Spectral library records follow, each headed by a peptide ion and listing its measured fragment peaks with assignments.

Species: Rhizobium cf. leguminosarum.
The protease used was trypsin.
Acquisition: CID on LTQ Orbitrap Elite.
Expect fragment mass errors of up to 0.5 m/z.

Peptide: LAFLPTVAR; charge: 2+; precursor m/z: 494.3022
mass 156.9; int 26
mass 184.9; int 114; id b2
mass 232.9; int 18
mass 261.0; int 42
mass 272.0; int 54; id y5++
mass 272.4; int 15
mass 287.0; int 36
mass 328.6; int 10
mass 332.0; int 173; id b3
mass 333.0; int 32
mass 348.0; int 11
mass 374.1; int 13
mass 402.1; int 112; id y7++
mass 417.2; int 180; id a4
mass 418.0; int 39
mass 445.2; int 480; id b4
mass 446.1; int 67; id b4 M+1
mass 477.2; int 13
mass 485.2; int 33; id p-H2O++
mass 485.6; int 17
mass 542.2; int 10; id b5
mass 543.2; int 999; id y5
mass 544.2; int 176; id y5 M+1
mass 656.3; int 130; id y6
mass 657.3; int 36; id y6 M+1
mass 743.4; int 14
mass 774.4; int 11
mass 803.4; int 408; id y7
mass 804.4; int 171; id y7 M+1
mass 874.4; int 31; id y8
Assignment confidence: near certain

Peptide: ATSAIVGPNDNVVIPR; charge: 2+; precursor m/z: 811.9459
mass 272.0; int 205; id y2
mass 313.0; int 30; id b4-H2O
mass 330.9; int 19
mass 353.0; int 26
mass 371.0; int 14
mass 385.0; int 122; id y3
mass 412.0; int 32
mass 416.1; int 19
mass 424.0; int 28
mass 426.0; int 42; id b5-H2O
mass 430.0; int 46
mass 442.0; int 14
mass 444.1; int 83; id b5
mass 483.1; int 13
mass 484.2; int 67; id y4
mass 498.3; int 17
mass 507.2; int 38
mass 515.1; int 15
mass 525.2; int 118; id b6-H2O
mass 526.2; int 23
mass 543.2; int 114; id b6
mass 544.1; int 24; id b6 M+1
mass 555.2; int 15
mass 564.2; int 34
mass 572.3; int 15
mass 582.2; int 55; id b7-H2O
mass 583.2; int 19
mass 590.3; int 36; id y11++
mass 590.7; int 23
mass 597.2; int 15
mass 600.2; int 74; id b7
mass 630.1; int 31
mass 647.0; int 32; id y12++
mass 697.4; int 19
mass 725.7; int 13
mass 736.3; int 19
mass 759.6; int 13
mass 793.3; int 29; id b9-H2O
mass 794.1; int 42
mass 802.8; int 24; id p-H2O++
mass 926.4; int 20
mass 993.3; int 20
mass 1023.5; int 382; id y9
mass 1024.5; int 125; id y9 M+1
mass 1063.5; int 14
mass 1080.5; int 999; id y10
mass 1081.5; int 418; id y10 M+1
mass 1103.4; int 19
mass 1139.5; int 35; id b12
mass 1140.5; int 19; id b12 M+1
mass 1179.6; int 341; id y11
mass 1180.6; int 153; id y11 M+1
mass 1220.5; int 23; id b13-H2O
mass 1221.6; int 17; id b13-H2O M+1
mass 1222.5; int 15
mass 1238.6; int 163; id b13
mass 1239.5; int 88; id b13 M+1
mass 1292.7; int 29; id y12
mass 1293.5; int 17
mass 1333.6; int 64; id b14-H2O
mass 1334.6; int 59
mass 1335.7; int 20
mass 1351.7; int 388; id b14
mass 1352.7; int 213; id b14 M+1
Assignment confidence: near certain

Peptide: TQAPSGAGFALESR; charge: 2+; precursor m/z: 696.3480
mass 229.8; int 203; id b2
mass 261.9; int 52; id y2
mass 301.0; int 363; id b3
mass 338.0; int 144
mass 338.9; int 155
mass 391.0; int 85; id y3
mass 410.0; int 210
mass 423.0; int 113
mass 451.0; int 176
mass 472.2; int 52
mass 499.1; int 78
mass 504.0; int 91; id y4
mass 537.1; int 49
mass 538.2; int 42
mass 546.3; int 233; id y11++
mass 546.7; int 200
mass 547.2; int 50
mass 550.2; int 41
mass 575.2; int 85; id y5
mass 581.7; int 782; id y12++
mass 582.2; int 420
mass 582.7; int 158
mass 595.2; int 59; id b7-H2O
mass 596.0; int 41
mass 610.2; int 45
mass 613.1; int 81; id b7
mass 626.2; int 72
mass 627.2; int 44
mass 637.2; int 151
mass 638.2; int 53
mass 645.8; int 49; id y13++
mass 651.3; int 150
mass 652.2; int 57
mass 655.2; int 364
mass 656.3; int 52
mass 669.7; int 60
mass 675.1; int 65
mass 678.2; int 79
mass 678.6; int 131
mass 679.2; int 167
mass 687.2; int 211; id p-H2O++
mass 687.6; int 290
mass 688.2; int 131
mass 724.3; int 44
mass 738.3; int 647
mass 739.2; int 217
mass 742.2; int 80
mass 779.3; int 256; id y7
mass 780.2; int 139; id y7 M+1
mass 817.3; int 47; id b9
mass 837.3; int 100
mass 888.3; int 53; id b10
mass 894.3; int 391
mass 895.4; int 163
mass 907.3; int 71; id y9
mass 908.4; int 56
mass 1001.4; int 46; id b11
mass 1064.5; int 62
mass 1091.4; int 999; id y11
mass 1092.4; int 673; id y11 M+1
mass 1093.5; int 212
mass 1162.5; int 459; id y12
mass 1163.5; int 212; id y12 M+1
mass 1164.5; int 73
Assignment confidence: near certain

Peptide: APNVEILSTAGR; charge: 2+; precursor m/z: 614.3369
mass 211.8; int 56
mass 231.9; int 59; id y2
mass 246.0; int 50
mass 283.0; int 96; id b3
mass 303.1; int 60; id y3
mass 311.0; int 113
mass 354.1; int 198; id a4
mass 382.1; int 236; id b4
mass 383.0; int 55; id b4 M+1
mass 404.2; int 181; id y4
mass 424.0; int 96
mass 440.1; int 46
mass 470.5; int 110
mass 483.2; int 73; id a5
mass 491.2; int 635; id y5
mass 492.2; int 136; id y5 M+1
mass 494.2; int 59; id b5-NH3
mass 508.2; int 102
mass 511.2; int 254; id b5
mass 512.2; int 107; id b5 M+1
mass 525.3; int 52
mass 531.3; int 81
mass 537.3; int 328
mass 570.2; int 44
mass 578.8; int 427; id y11++
mass 579.2; int 373
mass 584.3; int 57
mass 586.1; int 55
mass 587.3; int 45
mass 596.3; int 255; id a6
mass 596.8; int 144
mass 597.2; int 134
mass 604.3; int 623; id y6
mass 605.3; int 405
mass 605.7; int 347; id p-H2O++
mass 606.2; int 156
mass 624.2; int 175; id b6
mass 636.8; int 59
mass 666.3; int 46
mass 705.3; int 164
mass 705.8; int 67
mass 717.3; int 535; id y7
mass 718.2; int 166; id y7 M+1
mass 720.3; int 65; id b7-NH3
mass 731.9; int 120
mass 737.5; int 491; id b7
mass 761.9; int 54
mass 778.4; int 47
mass 796.4; int 53; id a8
mass 803.3; int 78
mass 803.8; int 52
mass 805.3; int 105
mass 806.1; int 51
mass 824.4; int 62; id b8
mass 846.4; int 999; id y8
mass 847.4; int 517; id y8 M+1
mass 848.2; int 49
mass 934.3; int 68
mass 945.5; int 176; id y9
mass 946.5; int 102; id y9 M+1
mass 964.4; int 57
mass 969.5; int 63
mass 1059.5; int 214; id y10
mass 1060.6; int 78; id y10 M+1
Assignment confidence: near certain

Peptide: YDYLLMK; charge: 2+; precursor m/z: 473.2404
mass 135.8; int 68
mass 146.8; int 21; id y1
mass 174.9; int 16
mass 206.8; int 60
mass 228.9; int 102
mass 232.8; int 181
mass 233.8; int 19
mass 250.9; int 198; id a2
mass 251.8; int 20
mass 259.9; int 19
mass 261.7; int 18
mass 277.9; int 80; id y2
mass 278.9; int 449; id b2
mass 279.9; int 29
mass 350.0; int 36
mass 359.9; int 33
mass 391.1; int 182; id y3
mass 392.1; int 30; id y3 M+1
mass 401.1; int 27
mass 424.0; int 40; id b3-H2O
mass 430.1; int 18
mass 432.1; int 18
mass 435.0; int 40
mass 442.0; int 82; id b3
mass 443.1; int 25; id b3 M+1
mass 445.0; int 26
mass 446.7; int 17
mass 452.1; int 18
mass 453.7; int 19
mass 455.1; int 28
mass 455.6; int 27
mass 456.1; int 25
mass 457.8; int 40
mass 463.6; int 48
mass 464.2; int 165; id p-H2O++
mass 464.6; int 331
mass 466.4; int 16
mass 484.2; int 97
mass 491.0; int 16
mass 504.2; int 148; id y4
mass 505.1; int 40; id y4 M+1
mass 527.1; int 28; id a4
mass 537.1; int 62; id b4-H2O
mass 555.0; int 39; id b4
mass 556.0; int 18; id b4 M+1
mass 568.6; int 21
mass 575.2; int 22
mass 597.3; int 34
mass 616.3; int 19
mass 618.1; int 18
mass 623.2; int 18
mass 651.7; int 29
mass 652.0; int 18
mass 667.3; int 999; id y5
mass 668.2; int 349
mass 669.2; int 32
mass 712.3; int 43
mass 718.2; int 18
mass 764.3; int 17
mass 781.3; int 39; id b6-H2O
mass 782.2; int 278; id y6
mass 783.3; int 97; id y6 M+1
mass 799.2; int 84; id b6
mass 800.3; int 25; id b6 M+1
Assignment confidence: near certain